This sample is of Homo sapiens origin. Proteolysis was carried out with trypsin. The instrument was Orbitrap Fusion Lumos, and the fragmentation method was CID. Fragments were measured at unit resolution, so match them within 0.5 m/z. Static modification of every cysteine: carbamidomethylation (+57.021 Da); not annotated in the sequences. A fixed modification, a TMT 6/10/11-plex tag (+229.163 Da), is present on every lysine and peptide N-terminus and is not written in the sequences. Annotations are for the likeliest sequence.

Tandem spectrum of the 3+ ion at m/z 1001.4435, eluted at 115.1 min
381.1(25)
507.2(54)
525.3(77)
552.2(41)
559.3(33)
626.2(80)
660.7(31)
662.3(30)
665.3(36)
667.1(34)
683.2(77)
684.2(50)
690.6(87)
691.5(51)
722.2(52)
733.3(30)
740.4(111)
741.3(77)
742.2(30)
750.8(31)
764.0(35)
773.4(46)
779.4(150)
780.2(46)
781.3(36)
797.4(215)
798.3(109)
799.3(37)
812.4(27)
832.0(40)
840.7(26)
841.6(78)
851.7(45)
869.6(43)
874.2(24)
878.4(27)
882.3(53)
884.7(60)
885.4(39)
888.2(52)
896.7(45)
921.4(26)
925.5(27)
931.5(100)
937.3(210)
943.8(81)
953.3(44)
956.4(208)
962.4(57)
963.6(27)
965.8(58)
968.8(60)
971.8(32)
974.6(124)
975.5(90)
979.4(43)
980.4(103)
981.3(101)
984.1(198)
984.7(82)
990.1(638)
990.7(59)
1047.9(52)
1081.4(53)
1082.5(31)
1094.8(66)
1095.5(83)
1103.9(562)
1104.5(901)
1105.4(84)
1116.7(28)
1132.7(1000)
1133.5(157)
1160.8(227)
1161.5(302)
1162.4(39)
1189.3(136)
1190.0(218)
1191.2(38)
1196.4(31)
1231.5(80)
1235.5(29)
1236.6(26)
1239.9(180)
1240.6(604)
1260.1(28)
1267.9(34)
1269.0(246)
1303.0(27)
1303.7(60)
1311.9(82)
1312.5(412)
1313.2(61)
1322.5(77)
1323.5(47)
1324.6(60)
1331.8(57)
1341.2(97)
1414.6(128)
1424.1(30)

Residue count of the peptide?
27 residues in total.

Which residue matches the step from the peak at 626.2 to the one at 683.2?
The distance between the peaks is 57.0, which fits the residue mass of glycine (G), 57.0.

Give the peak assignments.
mz,ion
381.1,y4
525.3,y6 +GS
626.2,y7 +T
683.2,y8 +G
740.4,y9 +G
797.4,y10 +G
1235.5,y14
812.4,y17++ +FQL
559.3,b3 +EAE
921.4,b6 +SCD
1081.4,b7 +C
690.6,b10++ +LQG
1103.9,b17++
1160.8,b19++ +GG
1189.3,b20++ +G
1239.9,b21++ +T
1311.9,b23++ +GS
507.2,y6-H2O
665.3,y8-H2O
722.2,y9-H2O
779.4,y10-H2O
780.2,y10-H2O isotope
798.3,y10 isotope
1082.5,b7 isotope
1236.6,y14 isotope

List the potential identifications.
  EAESCDCLQGFQLTHSLGGGTGSGM(ox)GT, firm, 99%

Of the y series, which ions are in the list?
y4, y6, y7, y8, y9, y10, y14 and y17.

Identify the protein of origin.
Tubulin beta-4A chain (TUBB4A, P04350), residues 123 to 149; number of other genes with the same peptide: 4.

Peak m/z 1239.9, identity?
Identity of m/z 1239.9: b21++ - the first 21 residues (EAESCDCLQGFQLTHSLGGGT), charge 2+.

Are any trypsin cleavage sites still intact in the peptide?
None were missed.